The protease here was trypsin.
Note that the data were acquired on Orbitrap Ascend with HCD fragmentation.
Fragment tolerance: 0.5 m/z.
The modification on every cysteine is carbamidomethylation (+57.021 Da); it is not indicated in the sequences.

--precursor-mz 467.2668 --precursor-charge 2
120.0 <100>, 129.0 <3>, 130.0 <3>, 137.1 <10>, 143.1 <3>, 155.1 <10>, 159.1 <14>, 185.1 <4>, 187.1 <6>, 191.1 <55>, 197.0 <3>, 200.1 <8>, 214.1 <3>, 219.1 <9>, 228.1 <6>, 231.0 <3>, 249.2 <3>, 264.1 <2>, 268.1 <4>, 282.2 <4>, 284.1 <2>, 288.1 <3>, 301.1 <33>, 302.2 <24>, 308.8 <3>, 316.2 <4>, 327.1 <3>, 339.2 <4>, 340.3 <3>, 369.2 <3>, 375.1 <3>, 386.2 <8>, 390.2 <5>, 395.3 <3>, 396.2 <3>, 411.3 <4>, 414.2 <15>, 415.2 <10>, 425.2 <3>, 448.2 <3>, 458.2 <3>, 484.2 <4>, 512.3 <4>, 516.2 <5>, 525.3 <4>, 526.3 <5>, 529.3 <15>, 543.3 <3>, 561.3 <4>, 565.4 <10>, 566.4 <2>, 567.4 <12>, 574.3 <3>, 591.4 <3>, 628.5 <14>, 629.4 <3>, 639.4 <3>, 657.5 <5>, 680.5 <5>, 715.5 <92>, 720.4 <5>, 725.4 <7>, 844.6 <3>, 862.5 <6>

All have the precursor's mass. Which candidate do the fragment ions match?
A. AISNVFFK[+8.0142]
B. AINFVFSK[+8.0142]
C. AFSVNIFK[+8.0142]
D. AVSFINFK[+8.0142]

Which one? C, AFSVNIFK[+8.0142].

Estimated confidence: 99%
Matched peaks: immonium F 120.0; y1-H2O+ 137.1; y1+ 155.1; a2+ 191.1; b2+ 219.1; b3-H2O+ 288.1; y2+ 302.2; y4-NH3+ 512.3; y4+ 529.3; y5+ 628.5; y5+ isotope 629.4; y6+ 715.5; y7-H2O+ 844.6; y7+ 862.5